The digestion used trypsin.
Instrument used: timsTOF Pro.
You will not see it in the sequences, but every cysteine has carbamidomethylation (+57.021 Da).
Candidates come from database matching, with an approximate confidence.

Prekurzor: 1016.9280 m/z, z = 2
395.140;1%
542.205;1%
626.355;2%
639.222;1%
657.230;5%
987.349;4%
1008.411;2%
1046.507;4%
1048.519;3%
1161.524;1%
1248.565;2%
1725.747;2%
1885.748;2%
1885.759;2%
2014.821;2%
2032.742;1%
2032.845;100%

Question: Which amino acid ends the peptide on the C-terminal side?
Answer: K (lysine).

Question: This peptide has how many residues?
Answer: A total of 17 residues.

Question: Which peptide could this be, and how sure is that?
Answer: FCSFDQSDPCYTALGHK
Estimated confidence: firm
Other possibilities: n/a

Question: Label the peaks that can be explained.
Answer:
395.140,b3
542.205,b4
626.355,y6
639.222,b5-H2O
657.230,b5
987.349,b8
1008.411,precursor-NH3(2+)
1046.507,y9
1161.524,y10
1248.565,y11
1725.747,y15
1885.759,y16
2032.845,precursor